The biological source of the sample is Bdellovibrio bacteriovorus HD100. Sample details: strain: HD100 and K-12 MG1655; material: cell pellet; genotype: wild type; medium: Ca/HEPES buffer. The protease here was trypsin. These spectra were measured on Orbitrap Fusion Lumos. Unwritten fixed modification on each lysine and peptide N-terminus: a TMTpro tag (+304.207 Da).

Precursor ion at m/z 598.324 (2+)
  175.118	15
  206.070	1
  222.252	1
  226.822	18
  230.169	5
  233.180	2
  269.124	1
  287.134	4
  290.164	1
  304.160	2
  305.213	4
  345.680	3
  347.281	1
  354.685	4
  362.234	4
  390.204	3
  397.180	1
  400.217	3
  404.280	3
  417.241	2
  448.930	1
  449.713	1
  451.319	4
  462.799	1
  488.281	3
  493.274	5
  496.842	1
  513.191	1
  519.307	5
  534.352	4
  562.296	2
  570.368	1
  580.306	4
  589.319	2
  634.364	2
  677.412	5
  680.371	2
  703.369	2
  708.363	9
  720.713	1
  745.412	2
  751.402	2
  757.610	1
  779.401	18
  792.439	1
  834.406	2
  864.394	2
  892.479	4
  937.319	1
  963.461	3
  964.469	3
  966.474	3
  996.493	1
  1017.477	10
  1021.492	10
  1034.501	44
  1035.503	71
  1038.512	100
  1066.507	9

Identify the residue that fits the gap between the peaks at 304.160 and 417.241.
Between the peaks lies a gap of 113.081, matching leucine or isoleucine (L/I), for which the residue mass is 113.084.

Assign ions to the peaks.
| m/z | ion |
|---|---|
| 175.118 | y1+ |
| 287.134 | y2-NH3+ |
| 304.160 | y2+ |
| 305.213 | cleaved tag |
| 362.234 | b1+ |
| 400.217 | y3-NH3+ |
| 417.241 | y3+ |
| 488.281 | y4+ |
| 493.274 | b2+ |
| 562.296 | b3-H2O+ |
| 580.306 | b3+ |
| 589.319 | parent-H2O++ |
| 680.371 | a4+ |
| 703.369 | y6+ |
| 708.363 | b4+ |
| 751.402 | a5+ |
| 779.401 | b5+ |
| 834.406 | y7+ |
| 892.479 | b6+ |

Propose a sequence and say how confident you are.
GMSQALER
Conf.: firm

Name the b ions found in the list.
b1, b2, b3, b4, b5 and b6.

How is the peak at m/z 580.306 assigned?
The m/z 580.306 peak is b3+, meaning the first 3 residues (GMS), charge 1+.

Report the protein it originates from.
Single-stranded-DNA-specific exonuclease RecJ (recJ, Q6MKZ4), residues 62 to 69.